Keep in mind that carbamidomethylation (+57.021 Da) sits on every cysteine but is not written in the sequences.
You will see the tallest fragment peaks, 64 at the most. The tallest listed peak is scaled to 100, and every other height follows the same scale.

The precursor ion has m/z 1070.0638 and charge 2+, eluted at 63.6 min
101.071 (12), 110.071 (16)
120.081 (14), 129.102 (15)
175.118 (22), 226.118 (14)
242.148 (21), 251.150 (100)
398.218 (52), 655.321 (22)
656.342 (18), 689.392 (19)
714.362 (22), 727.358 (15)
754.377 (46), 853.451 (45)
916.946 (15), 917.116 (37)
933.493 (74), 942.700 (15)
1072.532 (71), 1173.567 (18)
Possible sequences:
  LHFQEVVLTPGDNPQFLGK (strong, 90%)
Modified residues: none | Calculated monoisotopic mass: 2138.1160 Da | Cleavages seen: 8 of 18 | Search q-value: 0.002 | Organism: Homo sapiens | Observed mass: 2138.113 Da
Annotation:
101.071 (12) = immonium Q, 110.071 (16) = immonium H
120.081 (14) = immonium F, 129.102 (15) = y1-H2O+
175.118 (22) = n/a, 226.118 (14) = internal PQ
242.148 (21) = n/a, 251.150 (100) = b2+
398.218 (52) = b3+, 655.321 (22) = b5+
656.342 (18) = n/a, 689.392 (19) = y6+
714.362 (22) = n/a, 727.358 (15) = n/a
754.377 (46) = b6+, 853.451 (45) = b7+
916.946 (15) = n/a, 917.116 (37) = n/a
933.493 (74) = n/a, 942.700 (15) = n/a
1072.532 (71) = y10+, 1173.567 (18) = y11+

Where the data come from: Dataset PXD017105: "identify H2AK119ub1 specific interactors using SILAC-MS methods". Source species: Homo sapiens. Sample details: strain: HEK293T; material: nuclear extract pull-down; extract: mononucleosome pull-down, in-gel digest; bait: H2AK119ub1 mononucleosome and unmodified H2A mononucleosome mixed. enzyme=trypsin. Fragmentation by HCD; spectra measured on Q Exactive.